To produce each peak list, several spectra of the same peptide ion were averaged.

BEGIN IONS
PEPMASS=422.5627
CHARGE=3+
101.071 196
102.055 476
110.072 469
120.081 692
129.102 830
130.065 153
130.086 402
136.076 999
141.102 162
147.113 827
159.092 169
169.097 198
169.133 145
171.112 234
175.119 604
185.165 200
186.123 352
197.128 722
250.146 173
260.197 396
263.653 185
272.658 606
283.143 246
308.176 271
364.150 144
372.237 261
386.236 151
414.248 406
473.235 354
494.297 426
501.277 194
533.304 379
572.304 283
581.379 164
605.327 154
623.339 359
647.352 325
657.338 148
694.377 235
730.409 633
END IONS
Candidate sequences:
1. (cam)-GTKEVAEAYLK - medium, 80%
2. GTK(cam)EVAEAYLK - very low, 10%
3. GTKE(cam)VAEAYLK - very low, 10%
The site of the modification is ambiguous.
Species: Escherichia coli
Explained peaks (best match): 102.055 imm. E; 129.102 y(1)-H2O; 130.086 y(1)-NH3; 136.076 imm. Y; 147.113 y(1); 260.197 y(2); 364.150 internal-EAY; 473.235 b(4); 494.297 y(4); 572.304 b(5); 605.327 y(5)-H2O; 623.339 y(5); 694.377 y(6)

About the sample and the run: The sample comes from Escherichia coli. Fragmentation by HCD.